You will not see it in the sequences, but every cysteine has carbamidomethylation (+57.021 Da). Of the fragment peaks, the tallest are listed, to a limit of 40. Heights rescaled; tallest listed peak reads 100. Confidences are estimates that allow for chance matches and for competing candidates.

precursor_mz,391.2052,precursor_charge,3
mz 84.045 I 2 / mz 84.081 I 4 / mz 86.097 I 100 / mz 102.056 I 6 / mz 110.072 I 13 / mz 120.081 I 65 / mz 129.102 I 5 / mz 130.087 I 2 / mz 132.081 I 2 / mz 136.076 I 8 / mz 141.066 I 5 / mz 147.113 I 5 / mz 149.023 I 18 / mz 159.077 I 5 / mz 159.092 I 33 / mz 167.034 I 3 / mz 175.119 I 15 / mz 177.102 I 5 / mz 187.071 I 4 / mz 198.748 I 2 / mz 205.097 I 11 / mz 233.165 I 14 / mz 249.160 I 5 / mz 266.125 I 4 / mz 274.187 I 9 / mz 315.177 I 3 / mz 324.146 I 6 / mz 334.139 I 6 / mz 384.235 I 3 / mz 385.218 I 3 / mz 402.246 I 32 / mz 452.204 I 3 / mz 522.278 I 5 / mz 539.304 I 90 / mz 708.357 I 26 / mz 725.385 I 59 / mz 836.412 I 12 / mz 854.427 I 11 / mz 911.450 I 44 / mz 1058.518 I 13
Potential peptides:
1) IFGEWHQVR, 0.99
Modified residues: none | Chemical formula: C55H78N16O13 | Calculated monoisotopic mass: 1170.5934 Da | Mass error: +0.3 ppm | Share of listed intensity explained: 90% | Bonds covered: 8 of 8 | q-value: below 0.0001
Annotated peaks:
175.119	y(1)
274.187	y(2)
402.246	y(3)
539.304	y(4)
725.385	y(5)
854.427	y(6)
911.450	y(7)
1058.518	y(8)
384.235	y(3)-H2O
385.218	y(3)-NH3
522.278	y(4)-NH3
708.357	y(5)-NH3
836.412	y(6)-H2O
233.165	a(2)
159.077	GE-CO internal
177.102	FG-CO internal
187.071	GE internal
205.097	FG internal
266.125	HQ internal
324.146	WH internal
334.139	FGE internal
452.204	WHQ internal
84.045	imm E-H2O
86.097	imm L/I
102.056	imm E
110.072	imm H
120.081	imm F
159.092	imm W

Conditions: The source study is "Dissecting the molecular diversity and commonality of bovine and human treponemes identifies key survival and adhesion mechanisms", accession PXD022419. Experimental condition: organism: Treponema phagedenis; material: cell pellet. Enzyme: trypsin. Spectrometer: Q Exactive.